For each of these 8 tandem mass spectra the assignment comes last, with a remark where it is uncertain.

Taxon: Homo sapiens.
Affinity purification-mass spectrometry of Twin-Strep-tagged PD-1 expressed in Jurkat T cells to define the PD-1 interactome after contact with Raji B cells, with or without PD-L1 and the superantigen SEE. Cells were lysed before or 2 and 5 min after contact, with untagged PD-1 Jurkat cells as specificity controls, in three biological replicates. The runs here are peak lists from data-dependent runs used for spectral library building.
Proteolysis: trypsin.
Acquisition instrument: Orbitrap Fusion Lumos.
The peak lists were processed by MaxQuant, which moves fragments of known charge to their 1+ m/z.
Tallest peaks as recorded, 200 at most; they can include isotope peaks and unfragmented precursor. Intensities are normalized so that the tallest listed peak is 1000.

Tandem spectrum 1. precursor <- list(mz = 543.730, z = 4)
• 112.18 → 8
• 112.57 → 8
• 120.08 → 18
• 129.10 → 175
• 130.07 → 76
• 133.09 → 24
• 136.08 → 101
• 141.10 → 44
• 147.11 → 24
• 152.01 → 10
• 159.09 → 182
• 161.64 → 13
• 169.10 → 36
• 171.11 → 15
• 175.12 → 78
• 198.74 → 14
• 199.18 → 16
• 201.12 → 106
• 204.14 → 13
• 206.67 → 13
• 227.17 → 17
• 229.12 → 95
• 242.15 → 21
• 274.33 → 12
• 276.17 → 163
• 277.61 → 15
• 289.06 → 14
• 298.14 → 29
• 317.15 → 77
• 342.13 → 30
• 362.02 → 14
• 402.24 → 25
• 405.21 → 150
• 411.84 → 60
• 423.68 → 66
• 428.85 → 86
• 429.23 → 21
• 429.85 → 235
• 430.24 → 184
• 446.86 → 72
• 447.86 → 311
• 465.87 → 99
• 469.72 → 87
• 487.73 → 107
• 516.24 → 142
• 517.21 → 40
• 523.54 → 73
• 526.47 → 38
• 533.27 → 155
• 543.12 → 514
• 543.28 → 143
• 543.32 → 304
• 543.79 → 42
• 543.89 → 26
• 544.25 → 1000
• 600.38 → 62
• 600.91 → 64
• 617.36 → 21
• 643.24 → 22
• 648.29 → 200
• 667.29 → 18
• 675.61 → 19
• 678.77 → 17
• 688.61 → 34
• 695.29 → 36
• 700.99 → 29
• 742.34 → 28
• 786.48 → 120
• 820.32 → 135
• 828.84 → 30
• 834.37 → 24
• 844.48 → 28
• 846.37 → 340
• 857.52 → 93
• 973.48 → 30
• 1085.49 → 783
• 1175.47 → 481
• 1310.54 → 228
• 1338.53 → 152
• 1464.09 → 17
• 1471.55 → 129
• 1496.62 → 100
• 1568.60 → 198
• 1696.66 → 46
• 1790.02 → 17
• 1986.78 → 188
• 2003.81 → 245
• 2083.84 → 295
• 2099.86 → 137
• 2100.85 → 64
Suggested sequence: APWIEQEGPEYWDQETR with a calcium ion in place of two protons (+37.947 Da) (unlocalised)
Assignment confidence: 0.90
Matched peaks: 136.08 Imm-Y, 141.10 a2, 159.09 Imm-W, 169.10 b2, 175.12 y1, 276.17 y2, 405.21 y3, 516.24 y4-NH3, 533.27 y4, 648.29 y5, 834.37 y6, 1175.47 b10, 1310.54 a11, 1338.53 b11, 1986.78 y15-NH3, 2003.81 y15, 2083.84 y16-NH3

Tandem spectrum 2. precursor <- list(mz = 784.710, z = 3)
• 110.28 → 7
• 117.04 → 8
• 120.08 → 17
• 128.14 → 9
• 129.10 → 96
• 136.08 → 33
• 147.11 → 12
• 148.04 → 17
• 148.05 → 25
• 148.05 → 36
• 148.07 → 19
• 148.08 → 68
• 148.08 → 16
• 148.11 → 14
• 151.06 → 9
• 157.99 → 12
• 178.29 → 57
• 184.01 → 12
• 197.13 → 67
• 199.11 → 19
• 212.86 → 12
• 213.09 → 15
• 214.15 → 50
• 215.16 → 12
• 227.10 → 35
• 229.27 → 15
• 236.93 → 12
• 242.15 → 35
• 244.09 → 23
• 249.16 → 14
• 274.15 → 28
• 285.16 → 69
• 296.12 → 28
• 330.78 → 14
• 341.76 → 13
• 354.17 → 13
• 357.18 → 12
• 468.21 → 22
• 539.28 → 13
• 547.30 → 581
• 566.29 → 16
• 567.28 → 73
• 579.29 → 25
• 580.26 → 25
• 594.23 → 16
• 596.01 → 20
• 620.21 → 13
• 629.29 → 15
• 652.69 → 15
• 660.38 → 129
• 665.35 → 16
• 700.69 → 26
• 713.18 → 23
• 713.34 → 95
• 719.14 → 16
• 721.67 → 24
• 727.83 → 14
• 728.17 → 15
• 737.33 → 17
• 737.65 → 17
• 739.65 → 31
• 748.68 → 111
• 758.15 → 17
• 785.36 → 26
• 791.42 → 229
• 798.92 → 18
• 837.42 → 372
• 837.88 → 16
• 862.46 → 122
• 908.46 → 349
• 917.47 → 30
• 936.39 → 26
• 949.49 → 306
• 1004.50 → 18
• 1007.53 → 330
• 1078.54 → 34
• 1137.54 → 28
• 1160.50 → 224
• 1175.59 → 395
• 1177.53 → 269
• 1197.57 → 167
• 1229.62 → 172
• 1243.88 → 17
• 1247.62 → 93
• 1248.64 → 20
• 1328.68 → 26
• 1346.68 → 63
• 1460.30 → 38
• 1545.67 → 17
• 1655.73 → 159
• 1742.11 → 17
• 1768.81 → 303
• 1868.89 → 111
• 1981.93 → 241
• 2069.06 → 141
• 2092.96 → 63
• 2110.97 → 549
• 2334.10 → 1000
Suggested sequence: QLENVLDDLDPESAMLPAGFR and a sodium ion in place of a proton (+21.982 Da), position not fixed by the fragments
Assignment confidence: 0.90
Matched peaks: 120.08 Imm-F, 199.11 int PE-CO, 214.15 a2, 215.16 a2 M+1, 227.10 int PE, 242.15 b2, 244.09 int EN, 274.15 y5^2, 354.17 b3-NH3, 468.21 b4-NH3, 547.30 y5, 566.29 b5-H2O, 567.28 b5-NH3, 579.29 y11-H2O^2, 629.29 int PESAML, 660.38 y6, 713.34 y13^2, 791.42 y7, 862.46 y8, 949.49 y9, 1078.54 y10, 1160.50 b10-NH3, 1175.59 y11, 1177.53 b10, 1655.73 y15, 1768.81 y16, 1981.93 y18, 2092.96 y19-H2O, 2110.97 y19

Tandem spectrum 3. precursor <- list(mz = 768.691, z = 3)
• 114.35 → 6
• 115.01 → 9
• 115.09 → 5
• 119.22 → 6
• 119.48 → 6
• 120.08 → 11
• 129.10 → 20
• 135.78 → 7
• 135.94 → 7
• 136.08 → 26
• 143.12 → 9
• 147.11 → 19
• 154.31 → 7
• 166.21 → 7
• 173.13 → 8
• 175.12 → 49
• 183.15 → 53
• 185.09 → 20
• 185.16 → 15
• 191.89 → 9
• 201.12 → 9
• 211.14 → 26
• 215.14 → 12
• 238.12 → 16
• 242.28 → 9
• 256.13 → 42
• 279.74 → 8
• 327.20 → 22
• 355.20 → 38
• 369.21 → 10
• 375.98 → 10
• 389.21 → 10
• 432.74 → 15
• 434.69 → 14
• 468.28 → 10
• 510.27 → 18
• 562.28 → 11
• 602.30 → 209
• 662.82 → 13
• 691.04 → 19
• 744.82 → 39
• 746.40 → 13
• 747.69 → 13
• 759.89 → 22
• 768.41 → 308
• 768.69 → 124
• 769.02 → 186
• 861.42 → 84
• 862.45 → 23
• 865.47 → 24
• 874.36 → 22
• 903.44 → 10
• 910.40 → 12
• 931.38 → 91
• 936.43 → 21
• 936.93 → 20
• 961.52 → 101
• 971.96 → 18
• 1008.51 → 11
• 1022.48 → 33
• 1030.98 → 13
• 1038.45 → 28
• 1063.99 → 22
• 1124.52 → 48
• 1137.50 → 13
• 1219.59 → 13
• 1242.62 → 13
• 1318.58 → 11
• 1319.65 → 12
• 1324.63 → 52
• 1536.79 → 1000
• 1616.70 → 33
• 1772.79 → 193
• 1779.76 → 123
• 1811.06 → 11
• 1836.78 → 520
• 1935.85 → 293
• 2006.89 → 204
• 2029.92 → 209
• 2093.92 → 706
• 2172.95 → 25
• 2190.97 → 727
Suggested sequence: IPSAVGYQPTLATDM[+15.9949]GTMQER with a sodium ion in place of a proton (+21.982 Da); the site is not settled
Assignment confidence: 0.75
Lower-ranked matches: IPSAVGYQPTLATDMGTM[+15.9949]QER + a sodium ion in place of a proton (+21.982 Da) (site open) (0.15)
Matched peaks, assuming the first: 136.08 Imm-Y, 175.12 y1, 183.15 a2, 185.09 int PS, 211.14 b2, 215.14 int TL, 238.12 int PSA-H2O, 256.13 int PSA, 355.20 int PSAV, 369.21 b4, 434.69 y7^2, 468.28 b5, 744.82 y13^2, 768.69 precursor^3, 1038.45 y19-H2O^2, 1616.70 y14, 1772.79 y16-CH4SO, 1779.76 y15, 1836.78 y16, 1935.85 y17, 2006.89 y18, 2029.92 y19-CH4SO, 2093.92 y19, 2172.95 y20-H2O, 2190.97 y20

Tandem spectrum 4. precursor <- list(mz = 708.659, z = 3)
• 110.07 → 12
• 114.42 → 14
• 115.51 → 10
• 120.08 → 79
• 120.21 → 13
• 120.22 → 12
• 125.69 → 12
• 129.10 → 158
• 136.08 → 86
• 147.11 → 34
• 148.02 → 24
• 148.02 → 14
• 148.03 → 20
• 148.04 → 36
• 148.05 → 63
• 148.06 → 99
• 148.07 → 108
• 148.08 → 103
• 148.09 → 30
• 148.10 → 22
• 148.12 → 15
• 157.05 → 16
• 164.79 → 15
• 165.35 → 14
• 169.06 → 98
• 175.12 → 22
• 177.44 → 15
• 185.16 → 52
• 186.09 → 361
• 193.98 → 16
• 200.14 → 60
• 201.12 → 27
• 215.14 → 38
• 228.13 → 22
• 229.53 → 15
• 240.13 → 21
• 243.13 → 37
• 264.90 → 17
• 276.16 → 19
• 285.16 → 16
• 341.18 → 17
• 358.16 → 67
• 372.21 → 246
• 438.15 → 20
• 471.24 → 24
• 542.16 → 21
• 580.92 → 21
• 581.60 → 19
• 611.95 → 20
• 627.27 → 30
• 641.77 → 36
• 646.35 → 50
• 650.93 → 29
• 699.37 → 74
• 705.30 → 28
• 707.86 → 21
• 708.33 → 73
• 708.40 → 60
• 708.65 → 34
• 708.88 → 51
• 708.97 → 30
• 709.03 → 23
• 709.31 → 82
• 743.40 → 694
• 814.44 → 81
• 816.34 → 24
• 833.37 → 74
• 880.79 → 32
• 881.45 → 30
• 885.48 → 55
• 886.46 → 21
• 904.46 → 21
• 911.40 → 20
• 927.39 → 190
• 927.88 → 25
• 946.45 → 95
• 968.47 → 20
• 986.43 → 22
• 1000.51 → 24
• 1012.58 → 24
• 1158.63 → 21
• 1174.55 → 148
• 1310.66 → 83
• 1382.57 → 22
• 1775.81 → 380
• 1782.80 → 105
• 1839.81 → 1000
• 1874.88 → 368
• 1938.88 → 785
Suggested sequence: GQVGGDVNVEM[+15.9949]DAAPGVDLSR, carrying a sodium ion in place of a proton (+21.982 Da) at an undetermined site
Assignment confidence: 0.40
Lower-ranked matches: another sequence or form (0.60)
Matched peaks: 169.06 b2-NH3, 175.12 y1, 186.09 b2, 200.14 int QV-CO, 201.12 int LS, 228.13 int QV, 240.13 int AAP, 285.16 b3, 372.21 y7^2, 646.35 y6, 743.40 y7, 814.44 y8, 885.48 y9, 911.40 y18-H2O^2, 1000.51 y10, 1775.81 y18-CH4SO, 1782.80 y17, 1839.81 y18, 1874.88 y19-CH4SO, 1938.88 y19

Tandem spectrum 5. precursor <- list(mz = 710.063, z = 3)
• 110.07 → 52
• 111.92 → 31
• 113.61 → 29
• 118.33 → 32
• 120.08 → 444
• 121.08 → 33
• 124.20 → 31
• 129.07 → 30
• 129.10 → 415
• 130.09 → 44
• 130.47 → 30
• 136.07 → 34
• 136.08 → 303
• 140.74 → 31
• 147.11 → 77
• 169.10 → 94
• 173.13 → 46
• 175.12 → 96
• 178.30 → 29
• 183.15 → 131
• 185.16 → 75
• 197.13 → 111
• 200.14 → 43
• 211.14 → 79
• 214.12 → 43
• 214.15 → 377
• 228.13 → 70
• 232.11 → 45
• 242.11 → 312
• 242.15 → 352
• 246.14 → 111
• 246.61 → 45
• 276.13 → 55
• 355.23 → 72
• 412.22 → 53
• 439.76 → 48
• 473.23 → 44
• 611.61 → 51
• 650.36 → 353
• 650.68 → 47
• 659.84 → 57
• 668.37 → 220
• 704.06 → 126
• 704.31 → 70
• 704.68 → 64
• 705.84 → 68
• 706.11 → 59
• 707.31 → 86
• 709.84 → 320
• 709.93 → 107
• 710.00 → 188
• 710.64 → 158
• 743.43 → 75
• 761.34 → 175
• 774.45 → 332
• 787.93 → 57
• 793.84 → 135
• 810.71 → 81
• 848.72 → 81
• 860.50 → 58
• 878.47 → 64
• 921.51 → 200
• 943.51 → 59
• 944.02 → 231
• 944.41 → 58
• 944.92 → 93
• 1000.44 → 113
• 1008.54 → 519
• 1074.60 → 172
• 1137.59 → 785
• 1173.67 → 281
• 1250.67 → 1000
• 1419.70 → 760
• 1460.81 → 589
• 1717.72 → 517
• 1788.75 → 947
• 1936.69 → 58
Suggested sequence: QLLQANPILESFGNAK[+57.0215]TVK
Assignment confidence: 0.70
Lower-ranked matches: another sequence or form (0.30)
Matched peaks: 120.08 Imm-F, 121.08 Imm-F M+1, 129.10 y1-H2O, 130.09 y1-NH3, 147.11 y1, 183.15 int PI-CO, 211.14 int PI, 214.15 a2, 242.15 b2, 355.23 b3, 650.36 b6-H2O, 668.37 b6, 704.06 precursor-H2O^3, 774.45 y7, 787.93 y14^2, 860.50 b8-H2O, 878.47 y16-H2O^2, 921.51 y8, 944.02 y17^2, 1008.54 y9, 1137.59 y10, 1250.67 y11, 1460.81 y13

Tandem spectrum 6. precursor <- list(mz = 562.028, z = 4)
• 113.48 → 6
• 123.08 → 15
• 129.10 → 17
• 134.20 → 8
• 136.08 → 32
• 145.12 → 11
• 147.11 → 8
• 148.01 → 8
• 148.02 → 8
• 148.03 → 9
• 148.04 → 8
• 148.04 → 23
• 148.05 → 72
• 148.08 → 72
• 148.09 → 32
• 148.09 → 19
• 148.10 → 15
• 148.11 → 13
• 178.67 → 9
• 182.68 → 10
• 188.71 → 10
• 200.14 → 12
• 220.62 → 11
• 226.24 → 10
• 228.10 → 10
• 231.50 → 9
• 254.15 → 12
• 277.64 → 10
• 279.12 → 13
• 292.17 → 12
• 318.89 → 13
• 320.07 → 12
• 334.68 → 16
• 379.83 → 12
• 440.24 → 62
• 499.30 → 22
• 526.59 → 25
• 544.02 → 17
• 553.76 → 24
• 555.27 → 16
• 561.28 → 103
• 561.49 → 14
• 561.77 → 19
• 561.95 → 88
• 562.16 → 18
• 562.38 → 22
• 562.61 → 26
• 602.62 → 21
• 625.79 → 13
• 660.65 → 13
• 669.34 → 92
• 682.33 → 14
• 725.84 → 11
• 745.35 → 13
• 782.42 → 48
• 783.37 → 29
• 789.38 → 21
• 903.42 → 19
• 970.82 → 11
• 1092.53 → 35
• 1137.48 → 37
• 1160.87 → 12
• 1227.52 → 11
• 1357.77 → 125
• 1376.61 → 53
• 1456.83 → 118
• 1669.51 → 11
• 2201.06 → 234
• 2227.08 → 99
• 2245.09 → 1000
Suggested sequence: TRLQQELDDLLVDLDHQR, carrying a calcium ion in place of two protons (+37.947 Da) at an undetermined site
Assignment confidence: 0.40
Lower-ranked matches: another sequence or form (0.60)
Matched peaks: 220.62 y3^2, 334.68 y5^2, 440.24 y3, 499.30 b4, 555.27 y4, 625.79 b10^2, 682.33 b11^2, 745.35 y12^2, 783.37 y6, 789.38 b13^2, 903.42 b15^2, 1137.48 b9, 1376.61 y11, 2245.09 precursor

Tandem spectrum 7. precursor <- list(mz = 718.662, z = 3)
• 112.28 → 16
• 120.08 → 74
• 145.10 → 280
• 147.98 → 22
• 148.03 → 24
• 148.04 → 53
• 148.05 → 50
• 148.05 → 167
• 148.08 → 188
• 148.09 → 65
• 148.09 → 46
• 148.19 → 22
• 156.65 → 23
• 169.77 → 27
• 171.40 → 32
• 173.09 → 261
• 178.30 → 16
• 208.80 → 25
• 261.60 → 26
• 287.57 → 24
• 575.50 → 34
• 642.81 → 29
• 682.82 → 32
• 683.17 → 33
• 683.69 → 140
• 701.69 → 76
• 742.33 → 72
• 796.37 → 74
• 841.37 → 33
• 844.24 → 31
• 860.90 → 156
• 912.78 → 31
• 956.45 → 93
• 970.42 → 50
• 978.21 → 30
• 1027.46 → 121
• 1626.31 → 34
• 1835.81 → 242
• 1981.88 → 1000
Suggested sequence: TAFDEAIAELDTLSEESYK + a sodium ion in place of a proton (+21.982 Da) (site open)
Assignment confidence: 0.40
Lower-ranked matches: another sequence or form (0.60)
Matched peaks: 120.08 Imm-F, 145.10 a2, 173.09 b2, 742.33 y6, 841.37 b8, 956.45 y8, 970.42 b9, 1981.88 y17

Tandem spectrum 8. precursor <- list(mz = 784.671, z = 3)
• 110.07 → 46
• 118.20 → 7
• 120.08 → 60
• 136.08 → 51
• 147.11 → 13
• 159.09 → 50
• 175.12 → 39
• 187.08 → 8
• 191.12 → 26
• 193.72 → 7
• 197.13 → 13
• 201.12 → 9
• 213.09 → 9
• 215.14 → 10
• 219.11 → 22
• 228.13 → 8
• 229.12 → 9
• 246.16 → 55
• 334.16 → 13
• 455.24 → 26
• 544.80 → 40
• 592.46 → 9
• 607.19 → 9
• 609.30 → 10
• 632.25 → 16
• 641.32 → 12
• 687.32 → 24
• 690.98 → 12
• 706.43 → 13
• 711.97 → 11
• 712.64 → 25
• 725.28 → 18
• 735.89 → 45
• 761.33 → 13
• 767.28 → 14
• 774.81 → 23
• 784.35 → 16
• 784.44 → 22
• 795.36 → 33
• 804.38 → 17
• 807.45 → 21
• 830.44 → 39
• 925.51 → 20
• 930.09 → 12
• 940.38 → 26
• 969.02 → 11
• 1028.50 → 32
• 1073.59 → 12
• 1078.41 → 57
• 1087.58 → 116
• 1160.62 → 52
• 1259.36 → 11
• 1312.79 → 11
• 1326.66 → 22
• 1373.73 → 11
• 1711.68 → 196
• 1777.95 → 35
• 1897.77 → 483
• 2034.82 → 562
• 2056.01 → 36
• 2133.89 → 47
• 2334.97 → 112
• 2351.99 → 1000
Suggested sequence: AFVHWYVGEGMEEGEFSEAR + a sodium ion in place of a proton (+21.982 Da) (site open)
Assignment confidence: 0.90
Matched peaks: 110.07 Imm-H, 120.08 Imm-F, 136.08 Imm-Y, 159.09 Imm-W, 175.12 y1, 191.12 a2, 219.11 b2, 246.16 y2, 455.24 b4, 609.30 y5, 632.25 y11^2, 641.32 b5, 711.97 y18^3, 725.28 y13^2, 774.81 y14^2, 795.36 y7, 804.38 b6, 940.38 y16-H2O^2, 1711.68 y15, 1897.77 y16, 2034.82 y17, 2133.89 y18, 2351.99 precursor